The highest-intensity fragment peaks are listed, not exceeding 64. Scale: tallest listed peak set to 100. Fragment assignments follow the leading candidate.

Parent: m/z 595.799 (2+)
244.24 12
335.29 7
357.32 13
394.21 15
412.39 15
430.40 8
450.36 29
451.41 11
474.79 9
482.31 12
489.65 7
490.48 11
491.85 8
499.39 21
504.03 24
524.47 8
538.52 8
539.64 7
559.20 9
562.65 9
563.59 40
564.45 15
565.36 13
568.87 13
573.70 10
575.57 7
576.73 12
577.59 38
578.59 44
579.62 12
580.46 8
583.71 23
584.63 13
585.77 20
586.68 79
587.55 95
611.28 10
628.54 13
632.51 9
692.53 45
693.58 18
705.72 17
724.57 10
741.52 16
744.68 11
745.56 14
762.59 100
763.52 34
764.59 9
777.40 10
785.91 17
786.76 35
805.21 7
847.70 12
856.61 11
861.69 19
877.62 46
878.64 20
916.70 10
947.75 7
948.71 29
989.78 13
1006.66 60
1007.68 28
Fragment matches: 335.29 = y3 | 450.36 = y4 | 451.41 = y4 13C | 499.39 = b5 | 504.03 = y9²⁺ | 563.59 = y5 | 564.45 = y5 13C | 586.68 = prec-H2O²⁺ | 628.54 = b6 | 692.53 = y6 | 693.58 = y6 13C | 724.57 = b7-NH3 | 741.52 = b7 | 745.56 = y7-H2O | 763.52 = y7 | 764.59 = y7 13C | 856.61 = b8 | 877.62 = y8 | 878.64 = y8 13C | 1006.66 = y9 | 1007.68 = y9 13C
Top candidate: ALENAELDTSK
ID confidence: confident
Close rivals: none
Calculated mass: 1189.5826 Da | Bonds covered: 7 of 10 | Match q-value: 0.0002 | Protein match: 3-oxoacyl-[acyl-carrier-protein] synthase (SELMODRAFT_171238, D8RG92) | Position in protein: 110-120 | Protein's organism: Selaginella moellendorffii | Observed mass: 1189.583 Da | Order taken from the database: A1-L2, T9-K11

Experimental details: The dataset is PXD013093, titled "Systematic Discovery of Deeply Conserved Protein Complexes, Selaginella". The sample was obtained from Selaginella moellendorffii. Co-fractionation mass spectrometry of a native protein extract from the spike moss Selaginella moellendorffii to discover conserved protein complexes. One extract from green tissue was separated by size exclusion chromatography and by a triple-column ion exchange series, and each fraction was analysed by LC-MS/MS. Digestion was done with trypsin. Instrument | Orbitrap Fusion Lumos. MS2 resolution: low (0.5 m/z tolerance).